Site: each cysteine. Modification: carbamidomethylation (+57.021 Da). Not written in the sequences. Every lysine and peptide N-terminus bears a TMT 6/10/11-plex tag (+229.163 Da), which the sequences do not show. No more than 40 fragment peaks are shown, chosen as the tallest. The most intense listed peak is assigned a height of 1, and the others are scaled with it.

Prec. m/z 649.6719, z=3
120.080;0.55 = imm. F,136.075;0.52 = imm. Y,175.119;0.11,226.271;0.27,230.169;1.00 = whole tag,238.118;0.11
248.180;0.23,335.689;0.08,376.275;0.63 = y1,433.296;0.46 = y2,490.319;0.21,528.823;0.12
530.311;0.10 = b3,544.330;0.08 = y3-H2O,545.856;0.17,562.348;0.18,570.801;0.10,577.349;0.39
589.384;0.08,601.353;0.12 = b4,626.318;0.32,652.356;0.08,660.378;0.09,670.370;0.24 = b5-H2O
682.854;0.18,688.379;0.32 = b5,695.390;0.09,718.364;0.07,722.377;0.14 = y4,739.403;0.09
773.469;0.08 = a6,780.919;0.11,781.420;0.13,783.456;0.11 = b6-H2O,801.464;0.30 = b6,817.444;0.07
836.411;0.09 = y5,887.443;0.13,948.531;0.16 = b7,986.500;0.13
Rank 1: AQTASLFYNCEGK
Est. probability: 0.99
Modifications: only the fixed ones | Elemental formula: C80[13C]8H137N19[15N]2O26S | Theoretical neutral mass: 1945.9973 Da | Intensity explained: 58% | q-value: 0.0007 | Species: Homo sapiens | Measured neutral mass: 1945.994 Da

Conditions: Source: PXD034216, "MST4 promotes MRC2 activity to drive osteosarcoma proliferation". Origin (species): Homo sapiens. Digested with trypsin. MS/MS on Orbitrap Fusion, fragmentation by HCD.